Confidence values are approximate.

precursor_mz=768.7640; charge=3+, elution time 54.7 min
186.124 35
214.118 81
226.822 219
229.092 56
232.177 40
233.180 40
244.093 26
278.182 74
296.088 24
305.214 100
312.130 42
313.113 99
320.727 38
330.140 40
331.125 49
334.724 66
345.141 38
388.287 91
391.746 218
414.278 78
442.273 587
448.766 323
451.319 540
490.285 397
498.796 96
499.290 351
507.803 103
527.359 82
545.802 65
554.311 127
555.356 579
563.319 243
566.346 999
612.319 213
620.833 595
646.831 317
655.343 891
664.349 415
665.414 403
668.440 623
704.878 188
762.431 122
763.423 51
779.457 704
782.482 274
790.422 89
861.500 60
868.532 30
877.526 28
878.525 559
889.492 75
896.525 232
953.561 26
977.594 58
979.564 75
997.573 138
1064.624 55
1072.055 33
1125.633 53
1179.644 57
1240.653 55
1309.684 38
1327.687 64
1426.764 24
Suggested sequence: [+304.2071]-HIINNTQDSVVNVDK[+304.2071] - secure, 99%
PTMs: a TMTpro tag on the N-terminus and a TMTpro tag on K15
Molecular formula: C87[13C]14H168N24[15N]4O32
Precursor mass error: -1.3 ppm
Explained intensity: 90%
Bond coverage: 14 of 14
Residues the ladder does not order: none
Annotated peaks: {"y(2)+": 566.35, "b(9)-H2O++": 655.34, "y(4)+": 779.46, "b(3)+": 668.44, "b(8)++": 620.83, "b(1)+": 442.27, "b(2)+": 555.36, "y(5)+": 878.53, "y(1)+": 451.32, "b(9)++": 664.35, "y(3)+": 665.41, "b(6)-H2O++": 490.29, "b(6)++": 499.29, "b(5)++": 448.77, "b(4)+": 782.48, "b(7)++": 563.32, "b(5)+": 896.53, "b(4)++": 391.75, "b(8)-NH3++": 612.32, "y(10)++": 704.88, "b(6)+": 997.57, "b(7)-H2O++": 554.31, "y(4)-NH3+": 762.43, "whole tag": 305.21, "int. QDS-H2O": 313.11, "a(2)+": 527.36, "int. VN": 214.12, "a(1)+": 414.28, "b(6)-H2O+": 979.56, "b(2)++": 278.18, "b(3)++": 334.72, "b(9)+": 1327.69, "y(5)-NH3+": 861.50, "y(6)+": 977.59, "y(8)+": 1179.64, "int. NN": 229.09, "b(8)+": 1240.65, "y(7)+": 1064.62, "b(7)+": 1125.63, "b(11)++": 763.42, "int. QDS": 331.13, "int. NNT-H2O": 312.13, "int. NNT": 330.14, "int. TQD": 345.14, "b(9)-H2O+": 1309.68, "int. VN-CO": 186.12, "a(5)+": 868.53, "int. QD": 244.09, "b(10)+": 1426.76}

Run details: Enzyme: trypsin. Measurements were performed with Orbitrap Fusion Lumos as the instrument.